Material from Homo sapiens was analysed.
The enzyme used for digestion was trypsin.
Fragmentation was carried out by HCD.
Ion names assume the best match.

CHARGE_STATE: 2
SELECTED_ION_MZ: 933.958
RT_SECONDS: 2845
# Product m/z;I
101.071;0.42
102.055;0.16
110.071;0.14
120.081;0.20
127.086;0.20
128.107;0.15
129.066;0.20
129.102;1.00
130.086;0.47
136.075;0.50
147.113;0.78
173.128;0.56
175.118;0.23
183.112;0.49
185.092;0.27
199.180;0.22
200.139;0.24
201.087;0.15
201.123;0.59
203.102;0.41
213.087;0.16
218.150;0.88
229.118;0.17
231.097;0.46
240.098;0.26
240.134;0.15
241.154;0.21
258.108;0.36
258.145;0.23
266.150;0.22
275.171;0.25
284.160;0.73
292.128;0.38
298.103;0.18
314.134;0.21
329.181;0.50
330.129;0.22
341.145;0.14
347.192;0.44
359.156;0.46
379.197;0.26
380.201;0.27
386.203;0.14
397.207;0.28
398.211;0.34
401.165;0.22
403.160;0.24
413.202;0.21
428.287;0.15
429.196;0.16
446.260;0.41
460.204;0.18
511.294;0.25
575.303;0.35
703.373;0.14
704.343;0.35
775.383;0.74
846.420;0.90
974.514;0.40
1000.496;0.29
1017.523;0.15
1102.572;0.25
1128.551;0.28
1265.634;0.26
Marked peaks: 147.113 y1, 218.150 y2, 347.192 y3, 446.260 y4, 575.303 y5, 704.343 y6, 775.383 y7, 846.420 y8, 974.514 y9, 1102.572 y10, 1265.634 y11, 129.102 y1-H2O, 130.086 y1-NH3, 200.139 y2-H2O, 201.123 y2-NH3, 329.181 y3-H2O, 330.129 AEE internal, 341.145 TEQ-H2O internal, 359.156 TEQ internal, 401.165 AAEE internal, 429.196 AEEV internal, 460.204 TTEQ internal, 101.071 Q immonium, 102.055 E immonium, 136.075 Y immonium
Peptide: [Carbamyl]-VTTEQYQKAAEEVEAK
How sure: highly likely
Alternatives: VTTEQYQK[Carbamyl]AAEEVEAK (less likely)
These differ only in where the modification sits.
Modified residues: carbamylation on the N-terminus
Calculated mass: 1865.9007 Da
Backbone bonds with an ion: 11 of 15
Species: Homo sapiens
Order not shown by the fragments: V1-Q5